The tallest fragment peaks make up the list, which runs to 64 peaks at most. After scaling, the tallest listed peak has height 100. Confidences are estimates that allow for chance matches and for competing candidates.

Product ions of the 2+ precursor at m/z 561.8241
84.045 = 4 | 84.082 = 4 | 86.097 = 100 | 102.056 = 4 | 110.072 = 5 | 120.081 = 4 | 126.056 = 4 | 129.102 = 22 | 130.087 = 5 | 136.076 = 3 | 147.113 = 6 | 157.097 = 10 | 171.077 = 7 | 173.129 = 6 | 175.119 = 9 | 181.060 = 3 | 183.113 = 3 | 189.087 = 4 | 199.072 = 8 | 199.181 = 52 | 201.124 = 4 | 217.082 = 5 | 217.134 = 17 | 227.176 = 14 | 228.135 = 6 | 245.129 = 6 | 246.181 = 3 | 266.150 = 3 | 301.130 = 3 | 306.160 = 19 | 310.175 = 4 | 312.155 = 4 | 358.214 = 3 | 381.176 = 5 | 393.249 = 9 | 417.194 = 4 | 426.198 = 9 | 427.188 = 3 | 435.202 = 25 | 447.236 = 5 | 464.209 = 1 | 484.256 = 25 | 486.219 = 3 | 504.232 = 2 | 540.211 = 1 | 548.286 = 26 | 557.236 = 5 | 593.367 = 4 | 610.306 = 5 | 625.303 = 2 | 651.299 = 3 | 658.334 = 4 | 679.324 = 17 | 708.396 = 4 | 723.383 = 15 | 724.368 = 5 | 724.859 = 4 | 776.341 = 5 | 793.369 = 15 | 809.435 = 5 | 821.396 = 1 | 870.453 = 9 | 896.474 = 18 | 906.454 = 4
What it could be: {"ILSTDTVFVK": "firm, 99%"}
Calculated monoisotopic mass: 1121.6332 Da | Precursor mass error: +0.4 ppm | Intensity explained: 42% | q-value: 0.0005 | Residues whose order the peaks leave open: T6-V7
Annotated peaks: 86.097 -> imm(L/I); 199.181 -> a2; 129.102 -> y1-H2O; 896.474 -> y8; 227.176 -> b2; 393.249 -> y3; 147.113 -> y1; 130.087 -> y1-NH3; 809.435 -> y7; 593.367 -> y5; 120.081 -> imm(F); 84.082 -> imm(K-NH3); 708.396 -> y6; 246.181 -> y2
Apparently also in the isolation window: ESLNMIEMR/2 at m/z 561.77, with 175.119 -> y1; 217.082 -> b2; 306.160 -> y2; 435.202 -> y3; 548.286 -> y4; 679.324 -> y5; 793.369 -> y6; 906.454 -> y7

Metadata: The sample: organism: Helicobacter pylori. Digestion: trypsin.